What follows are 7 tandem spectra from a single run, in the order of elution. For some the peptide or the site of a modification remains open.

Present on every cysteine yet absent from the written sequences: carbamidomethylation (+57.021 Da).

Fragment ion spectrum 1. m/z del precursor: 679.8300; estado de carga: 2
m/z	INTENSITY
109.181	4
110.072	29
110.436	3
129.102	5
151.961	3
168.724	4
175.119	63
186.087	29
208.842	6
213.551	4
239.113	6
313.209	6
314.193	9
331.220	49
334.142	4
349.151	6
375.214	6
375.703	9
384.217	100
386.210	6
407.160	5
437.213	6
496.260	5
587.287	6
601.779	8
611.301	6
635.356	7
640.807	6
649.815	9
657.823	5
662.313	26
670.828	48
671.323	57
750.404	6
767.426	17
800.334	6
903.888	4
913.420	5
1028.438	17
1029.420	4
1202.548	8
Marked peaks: 175.12 y1 +R; 331.22 y2 +R; 767.43 y6; 384.22 y6²⁺; 587.29 y9²⁺ +YQD; 186.09 b2 +GQ; 349.15 b3 +Y; 800.33 b7; 913.42 b8 +I; 1028.44 b9 +D; 313.21 y2-H2O; 314.19 y2-NH3; 750.40 y6-NH3; 375.21 y6-H2O²⁺; 375.70 y6-NH3²⁺; 670.83 prec-H2O²⁺; 671.32 prec-NH3²⁺; 437.21 int. DHAI; 110.07 Imm-H
Call: GQYQDHAIDRR
Est. probability: 99%
Alternative assignments: none
Intensity explained: 78%
Species: Homo sapiens
Precursor neutral mass: 1357.645 Da

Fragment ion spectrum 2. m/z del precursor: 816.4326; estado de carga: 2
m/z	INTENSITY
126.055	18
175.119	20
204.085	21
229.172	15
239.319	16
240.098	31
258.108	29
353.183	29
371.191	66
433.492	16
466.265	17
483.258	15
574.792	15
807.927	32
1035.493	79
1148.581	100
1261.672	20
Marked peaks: 175.12 y1 +R; 1035.49 y9; 1148.58 y10 +L; 574.79 y10²⁺; 1261.67 y11 +I; 258.11 b2 +QE; 371.19 b3 +L; 240.10 b2-H2O; 353.18 b3-H2O; 466.27 b4-H2O; 807.93 prec-NH3²⁺
Call: QELILSNSEDKSIR
Est. probability: 90%
Alternative assignments: none
Intensity explained: 81%
Species: Homo sapiens
Precursor neutral mass: 1630.851 Da

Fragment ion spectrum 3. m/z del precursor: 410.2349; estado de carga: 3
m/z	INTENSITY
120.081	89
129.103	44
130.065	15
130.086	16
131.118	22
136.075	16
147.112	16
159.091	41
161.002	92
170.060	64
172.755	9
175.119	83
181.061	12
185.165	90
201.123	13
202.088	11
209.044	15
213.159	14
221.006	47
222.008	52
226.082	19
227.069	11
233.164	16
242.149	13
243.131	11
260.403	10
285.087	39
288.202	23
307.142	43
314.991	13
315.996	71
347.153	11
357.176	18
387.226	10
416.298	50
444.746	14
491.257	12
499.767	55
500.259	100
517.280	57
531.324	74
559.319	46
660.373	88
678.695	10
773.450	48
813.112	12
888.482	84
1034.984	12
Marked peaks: 175.12 y1 +R; 288.20 y2 +I; 416.30 y3 +K; 531.32 y4 +D; 660.37 y5 +E; 773.45 y6 +L; 387.23 y6²⁺; 888.48 y7 +D; 444.75 y7²⁺; 213.16 b2 +VL; 499.77 y8-H2O²⁺; 500.26 y8-NH3²⁺; 185.17 a2; 242.15 int. LQ; 243.13 int. LE; 357.18 int. LQD
Call: VLQDLEDKIR
Est. probability: 99%
Alternative assignments: none
Intensity explained: 45%
Species: Homo sapiens
Precursor neutral mass: 1227.683 Da

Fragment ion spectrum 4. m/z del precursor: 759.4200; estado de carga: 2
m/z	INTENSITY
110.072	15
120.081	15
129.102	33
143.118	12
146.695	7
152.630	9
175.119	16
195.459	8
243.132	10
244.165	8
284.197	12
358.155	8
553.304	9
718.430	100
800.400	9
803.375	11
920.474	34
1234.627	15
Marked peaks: 175.12 y1 +R; 718.43 y6; 920.47 y8 +SD; 553.30 y10²⁺ +GK; 1234.63 y11 +E; 284.20 b3 +GLI; 800.40 b8; 143.12 a2; 243.13 int. IE
Call: GLIEGKSDPYALVR
Est. probability: 90%
Alternative assignments: none
Intensity explained: 65%
Species: Homo sapiens
Precursor neutral mass: 1516.825 Da

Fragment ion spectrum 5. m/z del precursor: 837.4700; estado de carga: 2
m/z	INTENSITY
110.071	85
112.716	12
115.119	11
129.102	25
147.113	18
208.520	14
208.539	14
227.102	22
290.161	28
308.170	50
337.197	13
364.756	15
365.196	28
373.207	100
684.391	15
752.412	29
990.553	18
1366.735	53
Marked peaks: 147.11 y1 +K; 373.21 y3 +PE; 684.39 y6 +PLT; 752.41 y14²⁺; 308.17 b3 +GLH; 365.20 b4 +G; 129.10 y1-H2O; 290.16 b3-H2O; 337.20 a4; 227.10 int. PE; 110.07 Imm-H
Call: GLHGPLTLNSPLTPEK
Est. probability: 90%
Alternative assignments: none
Intensity explained: 75%
Species: Homo sapiens
Precursor neutral mass: 1672.925 Da

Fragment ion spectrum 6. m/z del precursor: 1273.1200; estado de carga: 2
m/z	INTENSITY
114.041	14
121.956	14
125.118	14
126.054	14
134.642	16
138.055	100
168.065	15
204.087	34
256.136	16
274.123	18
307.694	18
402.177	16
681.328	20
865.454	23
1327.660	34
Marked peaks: 681.33 y5; 865.45 y7 +AL; 1327.66 y11; 274.12 b2 +CI; 402.18 b3 +Q
Call: CIQLSGETDTIGEYIALYQSQR
Est. probability: 60%
Alternative assignments: none
Precursor neutral mass: 2544.225 Da

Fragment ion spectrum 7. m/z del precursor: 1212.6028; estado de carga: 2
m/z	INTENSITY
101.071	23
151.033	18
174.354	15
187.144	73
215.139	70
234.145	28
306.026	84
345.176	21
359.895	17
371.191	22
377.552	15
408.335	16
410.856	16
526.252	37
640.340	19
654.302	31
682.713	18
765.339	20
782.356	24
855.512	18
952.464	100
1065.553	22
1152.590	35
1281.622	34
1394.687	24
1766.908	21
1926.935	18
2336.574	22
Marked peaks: 234.15 y2 +SK; 526.25 y4 +YE; 654.30 y5 +Q; 782.36 y6 +Q; 952.46 y8 +GL; 1065.55 y9 +I; 1152.59 y10 +S; 1281.62 y11 +E; 215.14 b2 +TL; 345.18 y3-H2O; 765.34 y6-NH3; 640.34 b6-H2O; 187.14 a2; 371.19 int. LEQ; 101.07 Imm-Q
Call: TLEQSVGEWLESIGLQQYESK
Est. probability: 90%
Alternative assignments: none
Intensity explained: 65%
Species: Homo sapiens
Precursor neutral mass: 2423.191 Da

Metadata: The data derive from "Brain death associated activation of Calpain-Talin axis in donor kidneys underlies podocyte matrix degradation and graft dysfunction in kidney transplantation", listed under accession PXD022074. The sample originates from Homo sapiens. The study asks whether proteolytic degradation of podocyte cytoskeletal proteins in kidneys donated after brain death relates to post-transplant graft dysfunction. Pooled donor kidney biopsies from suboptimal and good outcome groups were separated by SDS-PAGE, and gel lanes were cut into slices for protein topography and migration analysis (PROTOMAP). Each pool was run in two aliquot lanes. Recorded for this sample: run type: fraction series; material: kidney cortex biopsy, pooled; fraction: gel slice 06. Protein digestion was performed with trypsin. Acquired on Q Exactive HF.